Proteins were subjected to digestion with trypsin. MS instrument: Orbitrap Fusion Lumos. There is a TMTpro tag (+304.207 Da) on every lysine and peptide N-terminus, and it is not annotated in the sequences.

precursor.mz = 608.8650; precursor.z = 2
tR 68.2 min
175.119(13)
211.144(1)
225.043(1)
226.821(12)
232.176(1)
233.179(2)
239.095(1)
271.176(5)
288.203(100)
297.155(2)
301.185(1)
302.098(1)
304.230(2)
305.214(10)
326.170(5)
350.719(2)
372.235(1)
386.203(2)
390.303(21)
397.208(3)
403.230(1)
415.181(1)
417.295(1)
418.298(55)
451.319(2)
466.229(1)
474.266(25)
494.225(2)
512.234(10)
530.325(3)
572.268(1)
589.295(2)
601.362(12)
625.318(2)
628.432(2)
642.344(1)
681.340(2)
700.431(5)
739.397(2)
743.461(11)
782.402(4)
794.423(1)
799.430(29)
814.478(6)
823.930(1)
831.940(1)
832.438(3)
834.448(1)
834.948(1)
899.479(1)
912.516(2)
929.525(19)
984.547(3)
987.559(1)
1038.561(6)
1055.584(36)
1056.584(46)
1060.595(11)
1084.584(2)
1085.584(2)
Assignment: IPLDADLR
Estimated confidence: 99%
Alternatives: none
Precursor error: +0.5 ppm; Intensity explained: 64%; Bonds covered: 6 of 7; Neutral mass: 1215.715 Da
What each peak is: 175.119 (y1), 211.144 (internal PL), 271.176 (y2-NH3), 288.203 (y2), 302.098 (internal DAD), 305.214 (cleaved tag), 326.170 (internal PLD), 386.203 (y3-NH3), 390.303 (a1), 397.208 (internal PLDA), 403.230 (y3), 415.181 (internal LDAD), 418.298 (b1), 474.266 (y4), 512.234 (internal PLDAD), 572.268 (y5-NH3), 589.295 (y5), 625.318 (internal PLDADL), 628.432 (b3), 743.461 (b4), 782.402 (y7-NH3), 799.430 (y7), 929.525 (b6)